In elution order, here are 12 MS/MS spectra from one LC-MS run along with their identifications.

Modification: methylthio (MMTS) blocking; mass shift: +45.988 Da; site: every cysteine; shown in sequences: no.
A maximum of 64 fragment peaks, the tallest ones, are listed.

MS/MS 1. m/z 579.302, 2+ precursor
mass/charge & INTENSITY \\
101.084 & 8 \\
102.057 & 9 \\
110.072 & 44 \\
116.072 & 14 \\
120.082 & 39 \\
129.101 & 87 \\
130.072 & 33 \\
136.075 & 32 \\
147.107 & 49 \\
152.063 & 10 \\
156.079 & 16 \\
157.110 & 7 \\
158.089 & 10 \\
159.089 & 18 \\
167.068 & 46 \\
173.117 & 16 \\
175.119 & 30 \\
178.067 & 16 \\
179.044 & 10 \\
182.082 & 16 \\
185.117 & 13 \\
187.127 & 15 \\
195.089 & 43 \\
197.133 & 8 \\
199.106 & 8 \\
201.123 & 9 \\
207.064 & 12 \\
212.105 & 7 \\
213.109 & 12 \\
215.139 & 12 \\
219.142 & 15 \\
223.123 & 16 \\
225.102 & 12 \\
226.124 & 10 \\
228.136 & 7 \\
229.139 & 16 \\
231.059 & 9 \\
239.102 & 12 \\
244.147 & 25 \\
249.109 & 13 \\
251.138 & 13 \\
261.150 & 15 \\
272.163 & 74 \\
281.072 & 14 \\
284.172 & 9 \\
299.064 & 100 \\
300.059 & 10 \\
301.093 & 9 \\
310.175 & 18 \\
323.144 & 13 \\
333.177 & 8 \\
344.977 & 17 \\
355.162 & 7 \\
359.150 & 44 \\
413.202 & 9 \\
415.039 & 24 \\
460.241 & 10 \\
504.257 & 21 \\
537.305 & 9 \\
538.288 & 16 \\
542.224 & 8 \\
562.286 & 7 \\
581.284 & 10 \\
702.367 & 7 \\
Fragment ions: Imm-H (110.072) | y1-H2O (129.101) | Imm-Y (136.075) | b2 (195.089) | b3 (323.144) | y4 (460.241) | b5-H2O (581.284)
Top hit: GHQYIVTPDK
Match confidence: fairly high
Monoisotopic mass: 1156.5877 Da
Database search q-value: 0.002
Stretches of unproven order: G1-H2, Y4-V6, T7-K10

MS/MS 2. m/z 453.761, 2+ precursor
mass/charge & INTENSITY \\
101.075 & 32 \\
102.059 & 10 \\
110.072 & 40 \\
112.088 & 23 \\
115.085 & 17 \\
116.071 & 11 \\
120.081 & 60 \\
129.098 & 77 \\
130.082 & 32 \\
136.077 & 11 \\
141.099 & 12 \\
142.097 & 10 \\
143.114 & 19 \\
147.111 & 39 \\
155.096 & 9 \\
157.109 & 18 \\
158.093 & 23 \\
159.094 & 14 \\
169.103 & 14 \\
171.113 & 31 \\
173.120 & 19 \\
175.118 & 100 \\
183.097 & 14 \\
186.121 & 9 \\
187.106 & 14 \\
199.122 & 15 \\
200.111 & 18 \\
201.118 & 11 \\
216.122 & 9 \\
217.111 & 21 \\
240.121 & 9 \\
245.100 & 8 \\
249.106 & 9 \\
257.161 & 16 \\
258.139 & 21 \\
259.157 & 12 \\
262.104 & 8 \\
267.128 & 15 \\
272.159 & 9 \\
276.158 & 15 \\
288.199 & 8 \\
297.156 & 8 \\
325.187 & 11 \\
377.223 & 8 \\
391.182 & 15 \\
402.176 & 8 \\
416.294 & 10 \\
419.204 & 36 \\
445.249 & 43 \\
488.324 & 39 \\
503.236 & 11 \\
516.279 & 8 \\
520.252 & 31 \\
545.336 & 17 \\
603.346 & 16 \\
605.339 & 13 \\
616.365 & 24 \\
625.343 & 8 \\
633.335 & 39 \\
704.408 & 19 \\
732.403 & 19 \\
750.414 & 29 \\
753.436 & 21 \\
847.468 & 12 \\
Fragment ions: Imm-R-NH3 (112.088) | Imm-F (120.081) | y1-H2O (157.109) | y1-NH3 (158.093) | y1 (175.118) | y2-NH3 (257.161) | b3-NH3 (402.176) | b3 (419.204) | precursor-NH3++ (445.249) | y4 (488.324) | b4 (520.252) | y5 (603.346) | a5 (605.339) | b5 (633.335) | a6 (704.408) | b6 (732.403) | y6 (750.414)
Top hit: RFDTIVR
Match confidence: high
Monoisotopic mass: 905.5083 Da
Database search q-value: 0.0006
Stretches of unproven order: none

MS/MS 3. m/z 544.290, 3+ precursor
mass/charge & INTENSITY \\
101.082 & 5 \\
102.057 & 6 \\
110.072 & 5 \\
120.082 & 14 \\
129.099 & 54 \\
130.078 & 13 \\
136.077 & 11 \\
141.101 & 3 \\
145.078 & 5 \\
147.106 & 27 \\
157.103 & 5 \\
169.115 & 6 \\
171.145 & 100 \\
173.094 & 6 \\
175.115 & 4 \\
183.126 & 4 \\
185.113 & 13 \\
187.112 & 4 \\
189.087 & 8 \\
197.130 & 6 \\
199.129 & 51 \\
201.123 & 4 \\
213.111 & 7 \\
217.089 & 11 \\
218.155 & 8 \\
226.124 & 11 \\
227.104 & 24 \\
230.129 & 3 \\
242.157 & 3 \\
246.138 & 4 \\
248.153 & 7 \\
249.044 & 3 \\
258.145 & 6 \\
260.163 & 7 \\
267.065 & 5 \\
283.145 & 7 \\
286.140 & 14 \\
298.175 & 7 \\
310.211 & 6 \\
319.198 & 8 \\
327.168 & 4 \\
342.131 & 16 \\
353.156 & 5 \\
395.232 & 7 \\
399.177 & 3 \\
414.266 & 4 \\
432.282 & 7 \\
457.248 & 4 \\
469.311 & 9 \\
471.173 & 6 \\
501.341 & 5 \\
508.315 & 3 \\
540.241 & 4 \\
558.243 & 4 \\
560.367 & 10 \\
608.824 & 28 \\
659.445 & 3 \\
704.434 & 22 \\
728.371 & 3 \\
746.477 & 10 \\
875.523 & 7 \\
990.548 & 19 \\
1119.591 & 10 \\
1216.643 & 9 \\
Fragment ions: Imm-E (102.057) | y2-NH3 (201.123) | y3 (319.198) | y4 (432.282) | y11++ (608.824) | y6 (659.445) | y7 (746.477) | y8 (875.523) | y9 (990.548) | y10 (1119.591) | y11 (1216.643)
Top hit: VVTDPEDESVKLTAK
Match confidence: high
Monoisotopic mass: 1629.8461 Da
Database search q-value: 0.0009
Stretches of unproven order: V1-D4, V10-K11, T13-K15

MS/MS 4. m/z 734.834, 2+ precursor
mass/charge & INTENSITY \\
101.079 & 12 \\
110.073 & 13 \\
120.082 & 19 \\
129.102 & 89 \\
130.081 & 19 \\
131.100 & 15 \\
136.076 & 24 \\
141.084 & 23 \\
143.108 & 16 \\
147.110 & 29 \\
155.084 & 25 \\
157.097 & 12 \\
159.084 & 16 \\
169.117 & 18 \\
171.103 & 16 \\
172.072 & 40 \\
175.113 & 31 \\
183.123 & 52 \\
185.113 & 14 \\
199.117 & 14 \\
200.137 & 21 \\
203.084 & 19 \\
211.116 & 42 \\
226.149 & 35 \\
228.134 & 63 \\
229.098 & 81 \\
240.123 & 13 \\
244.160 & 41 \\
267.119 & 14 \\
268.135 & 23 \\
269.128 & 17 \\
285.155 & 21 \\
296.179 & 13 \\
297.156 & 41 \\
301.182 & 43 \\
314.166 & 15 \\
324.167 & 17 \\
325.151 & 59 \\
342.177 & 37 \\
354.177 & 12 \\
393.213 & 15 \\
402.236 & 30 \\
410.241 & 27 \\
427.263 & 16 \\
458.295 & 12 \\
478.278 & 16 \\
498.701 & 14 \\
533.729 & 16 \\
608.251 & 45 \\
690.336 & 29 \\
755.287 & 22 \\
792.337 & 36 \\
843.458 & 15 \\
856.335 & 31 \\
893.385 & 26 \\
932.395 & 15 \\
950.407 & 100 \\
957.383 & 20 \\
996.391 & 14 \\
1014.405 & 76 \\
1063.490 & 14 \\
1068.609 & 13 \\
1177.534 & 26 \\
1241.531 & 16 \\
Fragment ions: y1-H2O (129.102) | y1 (147.110) | a2 (200.137) | b2 (228.134) | b3 (285.155) | y3 (301.182) | b4-H2O (324.167) | b4-NH3 (325.151) | b4 (342.177) | y4 (402.236) | y10-H2O++ (498.701) | y6 (608.251) | y7 (755.287) | y8-CH4SO (792.337) | y8 (856.335) | y9-CH4SO (893.385) | y10-CH4SO (950.407) | y9 (957.383) | y10-H2O (996.391) | y10 (1014.405) | y11-CH4SO (1063.490) | y13-CH4SO (1177.534) | y13 (1241.531)
Top hit: LNGGLGTTM[Oxidation]GCTGPK
Match confidence: high
Monoisotopic mass: 1467.6520 Da
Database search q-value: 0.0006
Stretches of unproven order: L1-N2, G10-C11, G13-P14

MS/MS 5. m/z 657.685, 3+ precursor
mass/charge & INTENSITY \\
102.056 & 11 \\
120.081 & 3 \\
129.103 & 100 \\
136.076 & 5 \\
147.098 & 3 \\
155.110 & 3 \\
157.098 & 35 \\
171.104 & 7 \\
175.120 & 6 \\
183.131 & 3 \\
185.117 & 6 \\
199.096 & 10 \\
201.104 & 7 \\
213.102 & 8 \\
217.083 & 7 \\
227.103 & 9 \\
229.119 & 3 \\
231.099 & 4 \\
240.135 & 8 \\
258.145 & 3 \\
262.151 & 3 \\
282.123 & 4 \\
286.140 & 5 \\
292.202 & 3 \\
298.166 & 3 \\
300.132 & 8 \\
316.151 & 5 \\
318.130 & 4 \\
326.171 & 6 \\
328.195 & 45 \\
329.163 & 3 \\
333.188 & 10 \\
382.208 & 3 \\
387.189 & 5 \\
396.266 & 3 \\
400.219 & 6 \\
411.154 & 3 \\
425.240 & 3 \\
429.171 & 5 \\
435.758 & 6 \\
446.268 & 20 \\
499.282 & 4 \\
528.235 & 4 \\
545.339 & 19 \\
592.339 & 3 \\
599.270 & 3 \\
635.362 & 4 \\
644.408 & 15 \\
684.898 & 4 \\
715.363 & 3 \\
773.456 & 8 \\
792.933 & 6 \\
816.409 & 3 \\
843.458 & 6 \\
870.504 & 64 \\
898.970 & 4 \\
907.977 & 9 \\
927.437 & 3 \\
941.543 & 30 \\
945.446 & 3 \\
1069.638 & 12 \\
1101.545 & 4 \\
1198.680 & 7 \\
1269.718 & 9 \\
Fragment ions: Imm-E (102.056) | a2 (129.103) | b2 (157.098) | y1 (175.120) | internal SE (217.083) | internal PE (227.103) | internal VE (229.119) | internal ET (231.099) | a3 (258.145) | y2 (262.151) | b3 (286.140) | internal SEV (316.151) | internal ETS (318.130) | internal PEV (326.171) | y3 (333.188) | b4 (387.189) | internal AEKA (400.219) | internal PEVV (425.240) | y8++ (435.758) | y4 (446.268) | y5 (545.339) | y12++ (635.362) | y6 (644.408) | y13++ (684.898) | y7 (773.456) | y15++ (792.933) | y16++ (843.458) | y8 (870.504) | b18++ (898.970) | y17++ (907.977) | y9 (941.543) | y10 (1069.638) | b11 (1101.545) | y11 (1198.680) | y12 (1269.718)
Top hit: GVETSEVAEKAPEVVIASR
Match confidence: high
Monoisotopic mass: 1970.0320 Da
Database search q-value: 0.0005
Stretches of unproven order: G1-V2, S5-E6

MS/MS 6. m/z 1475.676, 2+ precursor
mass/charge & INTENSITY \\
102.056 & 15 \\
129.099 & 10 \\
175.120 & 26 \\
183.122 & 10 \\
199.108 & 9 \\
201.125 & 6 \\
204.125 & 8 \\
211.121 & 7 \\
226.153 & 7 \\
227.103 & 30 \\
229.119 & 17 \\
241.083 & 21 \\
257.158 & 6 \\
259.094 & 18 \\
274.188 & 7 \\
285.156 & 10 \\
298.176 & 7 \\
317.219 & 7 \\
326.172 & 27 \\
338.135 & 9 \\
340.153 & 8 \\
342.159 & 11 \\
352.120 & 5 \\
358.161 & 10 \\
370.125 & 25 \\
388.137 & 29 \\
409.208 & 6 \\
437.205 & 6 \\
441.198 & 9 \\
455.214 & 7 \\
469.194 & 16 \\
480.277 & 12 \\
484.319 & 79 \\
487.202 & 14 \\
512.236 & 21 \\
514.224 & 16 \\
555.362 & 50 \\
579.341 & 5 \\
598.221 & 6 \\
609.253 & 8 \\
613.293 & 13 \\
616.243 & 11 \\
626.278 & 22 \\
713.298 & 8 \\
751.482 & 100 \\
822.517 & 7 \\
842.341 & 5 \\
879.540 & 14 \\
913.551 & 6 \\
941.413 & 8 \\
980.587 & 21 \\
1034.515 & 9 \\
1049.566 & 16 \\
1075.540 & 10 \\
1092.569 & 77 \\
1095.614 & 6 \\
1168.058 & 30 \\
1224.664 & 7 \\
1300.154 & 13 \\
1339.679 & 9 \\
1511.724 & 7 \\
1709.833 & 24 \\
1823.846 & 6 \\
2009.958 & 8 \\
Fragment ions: a1 (102.056) | y1 (175.120) | internal PT (199.108) | internal EV-CO (201.125) | internal EP (227.103) | internal EV (229.119) | b2-H2O (241.083) | y2-NH3 (257.158) | b2 (259.094) | y2 (274.188) | internal VEP (326.172) | internal EEV (358.161) | b3-H2O (370.125) | b3 (388.137) | internal EVEP (455.214) | b4-H2O (469.194) | y4 (484.319) | b4 (487.202) | internal PEVGE (512.236) | y5 (555.362) | b5 (616.243) | internal PEVGEN (626.278) | b6 (713.298) | y7 (751.482) | y8 (822.517) | b7 (842.341) | y9 (879.540) | b8 (941.413) | y10 (980.587) | y11 (1095.614) | y23++ (1168.058) | y12 (1224.664) | y13 (1339.679) | y15 (1511.724) | y17 (1709.833) | y20 (2009.958)
Top hit: EEEVEPEVGENPTGDDEDTGAPVAPIVR
Match confidence: high
Monoisotopic mass: 2949.3363 Da
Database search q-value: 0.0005
Stretches of unproven order: G9-N11, P12-T13, G14-D15, P22-V23, P25-I26

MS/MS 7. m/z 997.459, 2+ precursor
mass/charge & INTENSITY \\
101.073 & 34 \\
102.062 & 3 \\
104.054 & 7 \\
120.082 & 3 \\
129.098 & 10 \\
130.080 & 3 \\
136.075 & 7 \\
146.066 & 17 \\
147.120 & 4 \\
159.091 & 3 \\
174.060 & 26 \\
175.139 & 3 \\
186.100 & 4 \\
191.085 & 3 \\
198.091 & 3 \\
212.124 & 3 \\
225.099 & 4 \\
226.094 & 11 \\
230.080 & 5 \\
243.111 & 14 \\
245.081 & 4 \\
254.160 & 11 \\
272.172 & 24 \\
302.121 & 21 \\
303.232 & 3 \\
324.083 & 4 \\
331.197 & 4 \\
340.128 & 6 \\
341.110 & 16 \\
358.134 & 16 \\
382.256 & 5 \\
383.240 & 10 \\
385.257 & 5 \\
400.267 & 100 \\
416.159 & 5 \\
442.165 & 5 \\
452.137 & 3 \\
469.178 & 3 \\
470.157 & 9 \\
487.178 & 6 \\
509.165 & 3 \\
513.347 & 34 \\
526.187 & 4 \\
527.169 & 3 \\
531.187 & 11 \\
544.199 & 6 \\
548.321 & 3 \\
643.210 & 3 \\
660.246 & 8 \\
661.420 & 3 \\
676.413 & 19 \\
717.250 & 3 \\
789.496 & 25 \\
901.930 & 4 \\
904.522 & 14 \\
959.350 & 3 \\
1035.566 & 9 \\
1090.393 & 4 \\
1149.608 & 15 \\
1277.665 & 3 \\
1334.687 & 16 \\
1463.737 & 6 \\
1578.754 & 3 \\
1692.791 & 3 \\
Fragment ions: Imm-M (104.054) | Imm-Y (136.075) | a1 (146.066) | b1 (174.060) | internal QN (243.111) | internal PR (254.160) | b2 (302.121) | internal QND (358.134) | y3-H2O (382.256) | y3-NH3 (383.240) | y3 (400.267) | b3 (416.159) | internal QNDE (487.178) | y4 (513.347) | b4 (531.187) | b5-NH3 (643.210) | y5 (676.413) | b6 (717.250) | y6 (789.496) | y15-H2O++ (901.930) | y7 (904.522) | b8 (959.350) | y8 (1035.566) | b9 (1090.393) | y9 (1149.608) | y10 (1277.665) | y11 (1334.687) | y12 (1463.737) | y13 (1578.754) | y14 (1692.791)
Top hit: [Acetyl]-MQNDEGQNMDLYIPRK
Match confidence: high
Monoisotopic mass: 1992.9033 Da
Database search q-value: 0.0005
Stretches of unproven order: P14-K16

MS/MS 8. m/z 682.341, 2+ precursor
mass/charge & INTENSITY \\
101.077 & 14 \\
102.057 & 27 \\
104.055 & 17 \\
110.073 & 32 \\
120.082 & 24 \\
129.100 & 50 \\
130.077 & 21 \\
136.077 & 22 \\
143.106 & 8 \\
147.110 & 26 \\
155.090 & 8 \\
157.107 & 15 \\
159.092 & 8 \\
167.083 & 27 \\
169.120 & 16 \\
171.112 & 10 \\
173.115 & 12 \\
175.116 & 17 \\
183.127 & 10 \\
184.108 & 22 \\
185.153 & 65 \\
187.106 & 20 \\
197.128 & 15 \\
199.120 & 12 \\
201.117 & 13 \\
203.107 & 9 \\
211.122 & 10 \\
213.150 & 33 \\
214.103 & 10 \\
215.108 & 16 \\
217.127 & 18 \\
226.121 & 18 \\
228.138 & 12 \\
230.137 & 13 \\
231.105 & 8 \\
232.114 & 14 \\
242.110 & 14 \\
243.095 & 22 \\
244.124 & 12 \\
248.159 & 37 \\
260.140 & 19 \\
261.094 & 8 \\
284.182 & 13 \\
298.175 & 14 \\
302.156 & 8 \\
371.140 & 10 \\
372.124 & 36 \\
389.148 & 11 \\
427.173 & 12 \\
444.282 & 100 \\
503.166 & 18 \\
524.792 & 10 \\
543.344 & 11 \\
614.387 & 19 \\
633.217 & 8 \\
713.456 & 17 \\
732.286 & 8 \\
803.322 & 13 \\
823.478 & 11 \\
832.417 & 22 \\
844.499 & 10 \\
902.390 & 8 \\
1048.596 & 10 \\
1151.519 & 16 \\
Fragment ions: Imm-M (104.055) | a2 (232.114) | y2 (248.159) | internal PVT (298.175) | b3-H2O (371.140) | b3-NH3 (372.124) | b3 (389.148) | y4 (444.282) | b4-NH3 (503.166) | y5 (543.344) | y6 (614.387) | b5-H2O (633.217) | y7 (713.456) | b6-H2O (732.286) | b7-H2O (803.322) | y8 (844.499) | b8-H2O (902.390)
Top hit: QMEMMVAVPVTK
Match confidence: high
Monoisotopic mass: 1362.6710 Da
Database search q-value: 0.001
Stretches of unproven order: Q1-E3, P9-V10, T11-K12

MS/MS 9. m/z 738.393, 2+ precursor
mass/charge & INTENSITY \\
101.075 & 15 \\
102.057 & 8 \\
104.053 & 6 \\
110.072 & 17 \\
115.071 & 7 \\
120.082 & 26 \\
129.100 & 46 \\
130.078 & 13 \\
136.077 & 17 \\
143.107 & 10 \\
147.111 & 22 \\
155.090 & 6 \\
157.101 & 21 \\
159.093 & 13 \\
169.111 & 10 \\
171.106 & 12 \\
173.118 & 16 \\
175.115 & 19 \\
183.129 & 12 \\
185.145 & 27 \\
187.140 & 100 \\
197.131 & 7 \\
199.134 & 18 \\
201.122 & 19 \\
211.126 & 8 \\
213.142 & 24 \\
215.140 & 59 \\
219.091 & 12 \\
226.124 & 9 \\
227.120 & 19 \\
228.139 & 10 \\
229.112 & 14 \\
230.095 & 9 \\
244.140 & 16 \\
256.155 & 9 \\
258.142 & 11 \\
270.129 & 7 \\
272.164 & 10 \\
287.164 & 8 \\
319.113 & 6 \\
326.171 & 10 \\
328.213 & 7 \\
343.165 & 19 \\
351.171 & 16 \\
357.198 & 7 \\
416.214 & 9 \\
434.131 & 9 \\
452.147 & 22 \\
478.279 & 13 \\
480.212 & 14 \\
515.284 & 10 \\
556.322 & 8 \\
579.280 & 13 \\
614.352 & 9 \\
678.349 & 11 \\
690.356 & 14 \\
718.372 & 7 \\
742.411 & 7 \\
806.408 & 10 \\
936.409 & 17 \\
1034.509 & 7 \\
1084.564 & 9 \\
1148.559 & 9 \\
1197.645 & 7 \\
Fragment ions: Imm-M (104.053) | y1 (147.111) | a2 (187.140) | b2-H2O (197.131) | b2 (215.140) | y3 (351.171) | y4-CH4SO (416.214) | y4 (480.212) | y5-CH4SO (515.284) | y5 (579.280) | y6-CH4SO (614.352) | y6 (678.349) | y7-CH4SO (742.411) | y7 (806.408) | y9 (1034.509) | y10-CH4SO (1084.564) | y10 (1148.559) | y11-CH4SO (1197.645)
Top hit: TLLNDLQVVEGM[Oxidation]K
Match confidence: high
Monoisotopic mass: 1474.7701 Da
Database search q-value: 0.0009
Stretches of unproven order: T1-L2, D5-L6, G11-M12

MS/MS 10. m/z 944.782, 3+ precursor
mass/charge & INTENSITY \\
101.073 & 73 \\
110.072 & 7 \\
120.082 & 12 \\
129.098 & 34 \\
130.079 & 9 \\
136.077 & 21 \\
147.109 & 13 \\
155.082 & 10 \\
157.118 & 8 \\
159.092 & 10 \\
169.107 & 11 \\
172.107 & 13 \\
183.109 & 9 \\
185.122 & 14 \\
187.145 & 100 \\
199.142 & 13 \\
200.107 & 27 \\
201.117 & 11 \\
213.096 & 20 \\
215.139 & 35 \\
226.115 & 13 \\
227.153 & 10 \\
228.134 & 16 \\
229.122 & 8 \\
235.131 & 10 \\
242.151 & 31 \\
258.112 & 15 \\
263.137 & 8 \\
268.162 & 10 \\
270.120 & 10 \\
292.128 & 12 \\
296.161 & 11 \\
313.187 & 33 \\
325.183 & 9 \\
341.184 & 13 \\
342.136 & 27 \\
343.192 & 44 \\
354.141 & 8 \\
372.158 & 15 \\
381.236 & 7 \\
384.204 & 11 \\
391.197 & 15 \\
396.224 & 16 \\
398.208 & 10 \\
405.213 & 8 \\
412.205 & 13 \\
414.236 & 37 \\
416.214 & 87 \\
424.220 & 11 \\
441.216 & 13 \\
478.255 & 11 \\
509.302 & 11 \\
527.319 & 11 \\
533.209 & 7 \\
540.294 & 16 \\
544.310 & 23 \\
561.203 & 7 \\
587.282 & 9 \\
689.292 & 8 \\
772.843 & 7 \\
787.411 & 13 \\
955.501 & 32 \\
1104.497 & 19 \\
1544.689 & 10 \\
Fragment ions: Imm-Q (101.073) | Imm-Y (136.077) | internal PG (155.082) | Imm-W (159.092) | a2 (187.145) | b2 (215.139) | internal VQ (228.134) | internal LQ (242.151) | internal YV (263.137) | internal QY (292.128) | internal LQA (313.187) | internal QYV (391.197) | b4-H2O (396.224) | y4-H2O (398.208) | internal LQY (405.213) | b4 (414.236) | y4 (416.214) | y9++ (478.255) | b5 (527.319) | internal PAGWK (540.294) | y5 (544.310) | y14++ (772.843) | y7 (787.411) | y9 (955.501) | y10 (1104.497) | y14 (1544.689)
Top hit: TLQALQYVQENPDEVCPAGWKPGDK
Match confidence: fairly high
Monoisotopic mass: 2831.3259 Da
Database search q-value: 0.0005
Stretches of unproven order: T1-L2, Q3-A4, Q6-N11, P12-V15, P17-A18, G19-W20, P22-K25

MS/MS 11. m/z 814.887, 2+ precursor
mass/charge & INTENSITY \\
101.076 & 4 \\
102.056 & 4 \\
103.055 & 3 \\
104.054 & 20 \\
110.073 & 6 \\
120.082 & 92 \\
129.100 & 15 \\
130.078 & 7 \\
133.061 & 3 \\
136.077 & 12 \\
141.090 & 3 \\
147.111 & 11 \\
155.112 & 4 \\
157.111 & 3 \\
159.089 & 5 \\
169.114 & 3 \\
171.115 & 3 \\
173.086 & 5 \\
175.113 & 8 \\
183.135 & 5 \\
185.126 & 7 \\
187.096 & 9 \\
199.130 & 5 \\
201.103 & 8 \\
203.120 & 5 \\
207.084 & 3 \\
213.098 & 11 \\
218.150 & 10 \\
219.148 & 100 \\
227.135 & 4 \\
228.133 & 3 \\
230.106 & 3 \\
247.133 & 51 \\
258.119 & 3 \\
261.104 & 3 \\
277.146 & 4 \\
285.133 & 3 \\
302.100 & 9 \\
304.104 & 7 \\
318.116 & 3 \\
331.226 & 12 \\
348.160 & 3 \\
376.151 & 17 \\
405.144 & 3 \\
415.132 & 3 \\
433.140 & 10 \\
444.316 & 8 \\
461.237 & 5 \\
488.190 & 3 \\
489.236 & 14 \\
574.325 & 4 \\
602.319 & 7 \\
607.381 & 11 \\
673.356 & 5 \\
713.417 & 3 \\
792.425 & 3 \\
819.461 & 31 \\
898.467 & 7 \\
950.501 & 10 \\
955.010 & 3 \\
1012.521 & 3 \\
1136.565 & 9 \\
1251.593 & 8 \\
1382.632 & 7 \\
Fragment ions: Imm-E (102.056) | Imm-M (104.054) | Imm-F (120.082) | Imm-Y (136.077) | y1 (147.111) | internal LA (185.126) | y2 (218.150) | a2 (219.148) | internal DGE (302.100) | internal PDY (376.151) | internal MDGE (433.140) | y4 (444.316) | internal PDYL (489.236) | internal PDYLL (602.319) | y5 (607.381) | internal PDYLLA (673.356) | y7 (819.461) | y8 (950.501) | y10 (1136.565) | y11 (1251.593) | y12 (1382.632)
Top hit: FVMDGEMPDYLLAK
Match confidence: high
Monoisotopic mass: 1627.7626 Da
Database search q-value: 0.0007
Stretches of unproven order: F1-V2, G5-E6, P8-D9

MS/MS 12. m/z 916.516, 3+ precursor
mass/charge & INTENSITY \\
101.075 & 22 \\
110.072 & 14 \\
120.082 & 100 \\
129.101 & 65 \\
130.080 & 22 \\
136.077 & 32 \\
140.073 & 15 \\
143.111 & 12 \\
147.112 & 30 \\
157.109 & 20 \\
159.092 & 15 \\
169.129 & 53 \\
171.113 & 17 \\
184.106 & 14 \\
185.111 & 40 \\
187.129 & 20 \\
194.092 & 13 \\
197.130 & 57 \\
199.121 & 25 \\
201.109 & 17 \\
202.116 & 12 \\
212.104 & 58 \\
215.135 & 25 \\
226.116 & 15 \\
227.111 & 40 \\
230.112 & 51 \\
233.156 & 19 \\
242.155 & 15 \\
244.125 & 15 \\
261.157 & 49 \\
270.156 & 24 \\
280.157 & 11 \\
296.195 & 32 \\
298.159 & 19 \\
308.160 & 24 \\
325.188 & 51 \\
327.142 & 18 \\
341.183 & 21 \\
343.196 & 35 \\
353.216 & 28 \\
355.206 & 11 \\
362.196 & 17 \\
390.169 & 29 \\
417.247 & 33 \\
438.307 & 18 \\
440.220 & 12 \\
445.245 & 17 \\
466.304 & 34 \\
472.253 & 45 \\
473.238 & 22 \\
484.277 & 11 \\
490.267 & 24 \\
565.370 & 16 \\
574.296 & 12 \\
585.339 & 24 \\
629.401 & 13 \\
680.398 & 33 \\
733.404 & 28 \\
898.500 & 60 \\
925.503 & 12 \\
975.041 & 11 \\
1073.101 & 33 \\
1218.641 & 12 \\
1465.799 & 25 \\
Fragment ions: Imm-F (120.082) | y1-H2O (129.101) | y1 (147.112) | internal GL (171.113) | internal PV (197.130) | a2 (202.116) | b2-H2O (212.104) | b2 (230.112) | y2-NH3 (244.125) | y2 (261.157) | internal PVV (296.195) | b3-H2O (325.188) | b3 (343.196) | internal PVVG (353.216) | y4 (417.247) | internal PVVGL (466.304) | b4-H2O (472.253) | b4-NH3 (473.238) | b4 (490.267) | internal PVVGLV (565.370) | b5-H2O (585.339) | y6 (629.401) | y14++ (733.404) | y9 (898.500) | y18++ (925.503) | y19++ (975.041) | y21++ (1073.101) | y14 (1465.799)
Top hit: QTIFLPVVGLVDPDNLKPGDLVGVNK
Match confidence: fairly high
Monoisotopic mass: 2746.5269 Da
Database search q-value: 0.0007
Stretches of unproven order: Q1-T2, P6-V7, G9-D12, P13-K17, P18-D20, L21-V22, G23-V24

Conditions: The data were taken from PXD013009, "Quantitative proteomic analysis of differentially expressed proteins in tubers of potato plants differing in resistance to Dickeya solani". The biological material was derived from Solanum tuberosum. Experimental condition: material: tuber tissue. Peptides were produced with trypsin as the protease. These spectra were measured on Q Exactive.